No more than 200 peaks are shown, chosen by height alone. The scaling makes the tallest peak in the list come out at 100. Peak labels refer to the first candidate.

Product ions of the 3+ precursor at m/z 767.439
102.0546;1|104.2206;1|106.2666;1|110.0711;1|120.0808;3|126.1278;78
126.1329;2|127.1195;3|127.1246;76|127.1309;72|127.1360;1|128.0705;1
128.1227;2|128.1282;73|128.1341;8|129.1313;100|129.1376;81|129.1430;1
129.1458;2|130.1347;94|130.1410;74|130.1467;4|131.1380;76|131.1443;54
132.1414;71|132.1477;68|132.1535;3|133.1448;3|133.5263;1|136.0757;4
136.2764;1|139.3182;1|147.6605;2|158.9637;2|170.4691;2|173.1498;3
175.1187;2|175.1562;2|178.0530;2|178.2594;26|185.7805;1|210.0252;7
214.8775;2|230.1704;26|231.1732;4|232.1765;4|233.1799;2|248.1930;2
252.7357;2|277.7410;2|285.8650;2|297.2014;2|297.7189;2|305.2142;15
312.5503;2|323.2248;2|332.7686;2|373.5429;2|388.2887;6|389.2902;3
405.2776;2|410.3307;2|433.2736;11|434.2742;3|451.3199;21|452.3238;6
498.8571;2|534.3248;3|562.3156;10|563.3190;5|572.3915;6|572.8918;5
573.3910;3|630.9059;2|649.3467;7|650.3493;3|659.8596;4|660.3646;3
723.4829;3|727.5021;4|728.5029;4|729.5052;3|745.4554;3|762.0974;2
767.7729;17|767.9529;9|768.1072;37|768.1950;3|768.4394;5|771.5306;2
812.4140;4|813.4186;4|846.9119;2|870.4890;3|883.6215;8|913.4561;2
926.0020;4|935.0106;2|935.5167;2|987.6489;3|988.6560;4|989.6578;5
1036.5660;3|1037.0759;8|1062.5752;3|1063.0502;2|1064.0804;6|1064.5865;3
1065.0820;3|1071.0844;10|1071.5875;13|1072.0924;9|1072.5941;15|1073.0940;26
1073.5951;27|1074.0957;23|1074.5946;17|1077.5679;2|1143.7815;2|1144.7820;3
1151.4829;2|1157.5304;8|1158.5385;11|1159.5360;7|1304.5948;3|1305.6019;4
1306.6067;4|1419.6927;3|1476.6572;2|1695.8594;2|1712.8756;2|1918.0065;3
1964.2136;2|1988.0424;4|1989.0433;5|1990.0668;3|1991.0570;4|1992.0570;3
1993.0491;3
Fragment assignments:
- y1, 451.3199
- y2, 883.6215
- y3 2+, 498.8571
- y4, 1143.7815
- y4 2+, 572.3915
- b1, 433.2736
- b2, 562.3156
- b3, 649.3467
- b4, 812.4140
- b5, 913.4561
- b7, 1157.5304
- b8, 1304.5948
- y10-NH3 2+, 926.0020
- a1, 405.2776
- a2, 534.3248
- immonium E, 102.0546
- immonium F, 120.0808
- immonium Y, 136.0757
- cleaved tag, 305.2142
- tag reporter, 126.1278
- tag reporter, 126.1329
- tag reporter, 127.1195
- tag reporter, 127.1246
- tag reporter, 127.1309
- tag reporter, 127.1360
- tag reporter, 128.1227
- tag reporter, 128.1282
- tag reporter, 128.1341
- tag reporter, 129.1313
- tag reporter, 129.1376
- tag reporter, 129.1430
- tag reporter, 129.1458
- tag reporter, 130.1347
- tag reporter, 130.1410
- tag reporter, 130.1467
- tag reporter, 131.1380
- tag reporter, 131.1443
- tag reporter, 132.1414
- tag reporter, 132.1477
- tag reporter, 132.1535
- tag reporter, 133.1448
- b1 isotope, 434.2742
- y1 isotope, 452.3238
- b2 isotope, 563.3190
- y4 2+ isotope, 572.8918
- y4 2+ 2nd isotope, 573.3910
- b3 isotope, 650.3493
- y4 isotope, 1144.7820
- b7 isotope, 1158.5385
- b7 2nd isotope, 1159.5360
- b8 isotope, 1305.6019
- b8 2nd isotope, 1306.6067
What it could be:
1) [TMTpro]-QESYTEDFIK[TMTpro]K[TMTpro] (prob. 99%)
PTMs: a TMTpro tag on the N-terminus, a TMTpro tag on K10 and a TMTpro tag on K11; Bonds covered: 9 of 10; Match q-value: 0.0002; Residues whose order the peaks leave open: E6-D7

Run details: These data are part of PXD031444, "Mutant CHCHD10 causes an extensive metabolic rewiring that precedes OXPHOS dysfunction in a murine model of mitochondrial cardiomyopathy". Sample from Mus musculus. Sample conditions: material: heart. The digesting enzyme was trypsin. The measurements used Orbitrap Fusion Lumos as the mass spectrometer and HCD for fragmentation.